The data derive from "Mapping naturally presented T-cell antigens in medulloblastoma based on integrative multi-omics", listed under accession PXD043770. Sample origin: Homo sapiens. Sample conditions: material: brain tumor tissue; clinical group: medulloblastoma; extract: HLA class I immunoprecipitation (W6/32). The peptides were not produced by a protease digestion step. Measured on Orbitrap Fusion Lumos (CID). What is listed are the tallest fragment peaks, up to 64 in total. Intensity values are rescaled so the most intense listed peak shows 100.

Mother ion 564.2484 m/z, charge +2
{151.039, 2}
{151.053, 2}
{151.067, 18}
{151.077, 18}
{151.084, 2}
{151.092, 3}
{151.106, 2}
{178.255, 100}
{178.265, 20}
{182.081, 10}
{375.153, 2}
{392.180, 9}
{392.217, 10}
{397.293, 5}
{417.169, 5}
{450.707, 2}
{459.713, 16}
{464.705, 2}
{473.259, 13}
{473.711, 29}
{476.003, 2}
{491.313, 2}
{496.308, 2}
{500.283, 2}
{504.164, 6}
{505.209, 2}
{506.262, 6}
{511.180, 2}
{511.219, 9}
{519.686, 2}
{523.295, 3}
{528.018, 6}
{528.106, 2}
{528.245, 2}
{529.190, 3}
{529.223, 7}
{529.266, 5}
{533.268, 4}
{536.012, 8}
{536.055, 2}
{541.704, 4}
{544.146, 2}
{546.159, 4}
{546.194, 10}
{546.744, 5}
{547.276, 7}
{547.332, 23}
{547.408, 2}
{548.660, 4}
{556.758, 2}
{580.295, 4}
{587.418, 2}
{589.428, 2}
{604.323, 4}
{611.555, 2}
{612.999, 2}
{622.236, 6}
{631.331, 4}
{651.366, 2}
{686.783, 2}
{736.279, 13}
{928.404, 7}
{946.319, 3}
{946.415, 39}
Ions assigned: y1 (182.08); y3 (392.22); y4 (506.26); b5 (622.24); b6 (736.28); b8 (946.42); b8-18 (928.40)
Possible identities:
1) ETEFDNPIY	very likely
PTMs: none | Theoretical neutral mass: 1126.4819 Da | Error: +0.3 ppm | Intensity explained: 18% | Bonds covered: 3 of 8 | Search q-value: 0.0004 | Species: Homo sapiens | Measured neutral mass: 1126.482 Da | Stretches of unproven order: E1-D5, P7-I8